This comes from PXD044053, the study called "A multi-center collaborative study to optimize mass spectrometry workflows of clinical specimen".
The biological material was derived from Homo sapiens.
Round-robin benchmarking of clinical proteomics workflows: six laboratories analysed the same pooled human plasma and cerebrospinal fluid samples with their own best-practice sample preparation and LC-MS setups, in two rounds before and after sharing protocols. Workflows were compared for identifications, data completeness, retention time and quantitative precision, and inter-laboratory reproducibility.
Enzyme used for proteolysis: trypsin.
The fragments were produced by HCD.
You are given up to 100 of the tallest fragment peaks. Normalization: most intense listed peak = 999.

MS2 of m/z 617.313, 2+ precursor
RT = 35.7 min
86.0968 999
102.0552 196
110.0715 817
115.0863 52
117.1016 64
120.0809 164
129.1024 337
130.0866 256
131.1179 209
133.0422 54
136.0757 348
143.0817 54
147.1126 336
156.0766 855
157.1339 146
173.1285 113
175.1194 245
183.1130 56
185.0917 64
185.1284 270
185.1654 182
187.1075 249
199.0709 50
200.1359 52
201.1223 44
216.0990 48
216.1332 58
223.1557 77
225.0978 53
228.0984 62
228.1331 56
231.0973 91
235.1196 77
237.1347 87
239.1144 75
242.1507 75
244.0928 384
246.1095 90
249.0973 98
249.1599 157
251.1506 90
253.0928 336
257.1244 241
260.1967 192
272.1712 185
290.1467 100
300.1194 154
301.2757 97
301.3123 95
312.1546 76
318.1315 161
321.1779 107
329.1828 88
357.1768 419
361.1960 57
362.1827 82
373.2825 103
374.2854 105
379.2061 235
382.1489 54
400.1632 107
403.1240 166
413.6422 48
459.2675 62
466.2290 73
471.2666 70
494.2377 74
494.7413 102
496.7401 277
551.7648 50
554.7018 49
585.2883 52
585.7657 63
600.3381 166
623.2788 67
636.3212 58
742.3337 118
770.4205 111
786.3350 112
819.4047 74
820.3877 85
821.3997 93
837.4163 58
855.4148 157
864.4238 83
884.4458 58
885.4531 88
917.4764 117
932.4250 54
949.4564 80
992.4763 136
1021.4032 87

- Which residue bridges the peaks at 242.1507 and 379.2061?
  Between the peaks lies a gap of 137.0554, matching histidine (H), for which the residue mass is 137.0589.

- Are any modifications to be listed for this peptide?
  Negative.

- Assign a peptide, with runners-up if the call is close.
  LQHLENELTH
Confidence: almost certain, 99%

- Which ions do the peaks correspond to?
  86.0968 → imm. L/I
102.0552 → imm. E
110.0715 → imm. H
156.0766 → y1
239.1144 → y2-18
242.1507 → b2
257.1244 → y2
357.1768 → int(LEN)
361.1960 → b3-18
362.1827 → b3-17
379.2061 → b3
494.2377 → int(HLEN)
496.7401 → y8^2
551.7648 → y9-18^2
742.3337 → y6
837.4163 → y7-18
855.4148 → y7
864.4238 → b7
992.4763 → y8

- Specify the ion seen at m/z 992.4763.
  At m/z 992.4763 the ion is y8, which denotes the last 8 residues (HLENELTH), charge 1+.

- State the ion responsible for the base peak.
  Identity of m/z 86.0968: imm. L/I - the immonium ion of leucine or isoleucine.

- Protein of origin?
  Alpha-1-antitrypsin (SERPINA1, P01009), residues 284 to 293.